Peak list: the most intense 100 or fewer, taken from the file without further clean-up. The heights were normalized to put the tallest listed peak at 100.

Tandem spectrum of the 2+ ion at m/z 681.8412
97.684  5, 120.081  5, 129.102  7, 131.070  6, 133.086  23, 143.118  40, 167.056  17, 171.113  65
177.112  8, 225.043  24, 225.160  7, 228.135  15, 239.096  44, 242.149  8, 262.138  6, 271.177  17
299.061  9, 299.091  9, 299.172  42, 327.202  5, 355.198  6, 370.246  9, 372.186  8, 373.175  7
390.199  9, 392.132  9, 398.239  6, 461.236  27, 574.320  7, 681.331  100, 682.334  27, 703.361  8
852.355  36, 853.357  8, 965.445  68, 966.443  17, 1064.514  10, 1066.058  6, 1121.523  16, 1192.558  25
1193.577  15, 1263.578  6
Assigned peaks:
129.10 → y1-H2O
143.12 → a2
171.11 → b2
228.14 → int AGV
242.15 → b3
262.14 → y2
271.18 → a4
299.17 → b4
370.25 → a5
372.19 → y3-H2O
373.18 → y3-NH3
390.20 → y3
392.13 → int LC[+45.9877]E
398.24 → b5
461.24 → y4
574.32 → y5
703.36 → y6
852.36 → y7
853.36 → y7 isotope
965.45 → y8
966.44 → y8 isotope
1064.51 → y9
1121.52 → y10
1192.56 → y11
Sequences that fit:
#1 VAAGVLC[+45.9877]ELAQDK (90%)

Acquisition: The digesting enzyme was trypsin. The spectra come from Q Exactive, and fragmentation was by HCD.